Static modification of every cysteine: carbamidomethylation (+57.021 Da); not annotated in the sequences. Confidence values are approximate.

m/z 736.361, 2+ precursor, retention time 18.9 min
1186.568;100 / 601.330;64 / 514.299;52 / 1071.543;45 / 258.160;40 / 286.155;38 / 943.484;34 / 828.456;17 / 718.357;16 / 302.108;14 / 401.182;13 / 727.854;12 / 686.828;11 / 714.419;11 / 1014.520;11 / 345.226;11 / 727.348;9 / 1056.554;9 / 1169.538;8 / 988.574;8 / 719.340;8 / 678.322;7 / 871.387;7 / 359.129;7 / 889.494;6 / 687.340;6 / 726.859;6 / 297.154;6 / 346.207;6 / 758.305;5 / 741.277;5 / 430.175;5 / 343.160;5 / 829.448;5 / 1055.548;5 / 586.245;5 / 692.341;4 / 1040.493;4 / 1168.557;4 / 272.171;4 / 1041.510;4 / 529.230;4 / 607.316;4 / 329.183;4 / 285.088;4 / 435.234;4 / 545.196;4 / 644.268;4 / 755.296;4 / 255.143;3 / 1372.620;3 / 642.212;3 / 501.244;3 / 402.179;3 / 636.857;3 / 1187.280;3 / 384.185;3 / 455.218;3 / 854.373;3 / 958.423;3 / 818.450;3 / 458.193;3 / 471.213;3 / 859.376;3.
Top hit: VWDGADNISPAQAK (99%)
Theoretical neutral mass: 1470.7103 Da
Intensity explained: 72%
Bonds covered: 10 of 13
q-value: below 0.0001
Order taken from the database: P10-A11, Q12-K14
Identified fragments: 346.207 y3, 514.299 y5, 601.330 y6, 714.419 y7, 828.456 y8, 943.484 y9, 1014.520 y10, 1071.543 y11, 1186.568 y12, 686.828 y13^2, 286.155 b2, 401.182 b3, 644.268 b6, 758.305 b7, 871.387 b8, 958.423 b9, 329.183 y3-NH3, 1168.557 y12-H2O, 1169.538 y12-NH3, 741.277 b7-NH3, 854.373 b8-NH3, 258.160 a2, 727.854 precursor-NH3^2, 297.154 int. PAQ, 343.160 int. DNI, 384.185 int. SPAQ, 430.175 int. WDGA

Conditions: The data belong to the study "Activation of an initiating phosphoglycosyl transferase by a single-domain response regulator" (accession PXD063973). Sampled organism(s): Myxococcus xanthus DK 1622. Conditions of this sample: strain: DK1622 background; material: cells. Enzymatic digestion was performed using trypsin. Acquisition details: instrument Orbitrap Exploris 480, fragmentation HCD.